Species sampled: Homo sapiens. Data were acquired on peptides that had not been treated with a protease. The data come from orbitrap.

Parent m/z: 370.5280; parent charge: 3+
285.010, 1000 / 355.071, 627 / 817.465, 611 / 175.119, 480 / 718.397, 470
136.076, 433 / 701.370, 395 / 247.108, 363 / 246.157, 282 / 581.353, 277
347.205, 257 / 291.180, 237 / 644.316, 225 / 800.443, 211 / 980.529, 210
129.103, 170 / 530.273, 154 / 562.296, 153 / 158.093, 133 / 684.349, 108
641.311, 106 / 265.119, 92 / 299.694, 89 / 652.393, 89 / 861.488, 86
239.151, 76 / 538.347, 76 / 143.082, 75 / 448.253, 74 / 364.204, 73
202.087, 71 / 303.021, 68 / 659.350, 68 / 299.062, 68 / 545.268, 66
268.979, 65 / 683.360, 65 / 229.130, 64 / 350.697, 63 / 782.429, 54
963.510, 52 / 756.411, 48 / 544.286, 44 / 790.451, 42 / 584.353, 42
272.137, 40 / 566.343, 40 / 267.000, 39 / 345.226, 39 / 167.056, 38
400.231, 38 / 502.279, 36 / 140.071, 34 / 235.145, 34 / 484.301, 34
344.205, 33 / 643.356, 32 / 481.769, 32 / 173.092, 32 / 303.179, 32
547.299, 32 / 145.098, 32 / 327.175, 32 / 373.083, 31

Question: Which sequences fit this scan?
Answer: EYVRNTTAR
Confidence: almost certain

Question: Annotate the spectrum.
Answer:
136.076 → immonium Y
145.098 → int(TA-CO)
158.093 → y1-NH3
173.092 → int(TA)
175.119 → y1
229.130 → y2-NH3
246.157 → y2
265.119 → a2
347.205 → y3
350.697 → y6-H2O++
400.231 → y7-H2O++
448.253 → y4
530.273 → b4-H2O
544.286 → y5-H2O
545.268 → y5-NH3
562.296 → y5
644.316 → b5-H2O
701.370 → y6-NH3
718.397 → y6
800.443 → y7-NH3
817.465 → y7
963.510 → y8-NH3
980.529 → y8